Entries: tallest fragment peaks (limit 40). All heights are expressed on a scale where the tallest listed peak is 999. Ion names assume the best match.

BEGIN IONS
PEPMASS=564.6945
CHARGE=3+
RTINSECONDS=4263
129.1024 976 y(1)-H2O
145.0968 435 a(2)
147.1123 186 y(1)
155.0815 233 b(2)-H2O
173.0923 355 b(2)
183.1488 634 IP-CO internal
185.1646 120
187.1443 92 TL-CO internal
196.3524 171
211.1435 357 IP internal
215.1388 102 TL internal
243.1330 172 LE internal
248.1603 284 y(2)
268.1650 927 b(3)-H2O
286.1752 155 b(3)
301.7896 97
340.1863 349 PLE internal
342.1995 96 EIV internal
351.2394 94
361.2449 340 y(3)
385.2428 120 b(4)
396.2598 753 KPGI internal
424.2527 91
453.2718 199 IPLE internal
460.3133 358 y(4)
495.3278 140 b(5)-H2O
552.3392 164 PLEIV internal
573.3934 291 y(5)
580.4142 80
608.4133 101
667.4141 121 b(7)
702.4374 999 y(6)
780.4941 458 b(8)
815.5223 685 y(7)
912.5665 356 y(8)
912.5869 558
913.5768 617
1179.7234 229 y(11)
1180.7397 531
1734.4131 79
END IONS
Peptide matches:
1. ATLVKPGIPLEIVLTK (confident)
Modifications: none; Elemental formula: C80H142N18O21; Calculated mass: 1691.0597 Da; Explained intensity: 81%; Bonds covered: 13 of 15; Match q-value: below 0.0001; Protein match: Uncharacterized protein (SMACR_08187, A0A8S8ZLK3); Protein's organism: Sordaria macrospora; Order taken from the database: A1-T2, P6-G7

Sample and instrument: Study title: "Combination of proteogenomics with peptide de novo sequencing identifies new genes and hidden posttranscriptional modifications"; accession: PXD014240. The sample derives from Sordaria macrospora. The sample: strain: R19027 (wild type); genotype: wild type; genome: PRJNA391581; material: mycelium; time: 7 days; medium: BMM liquid medium; method: trypsin digestion, pH 8. The peptides come from proteins digested with trypsin.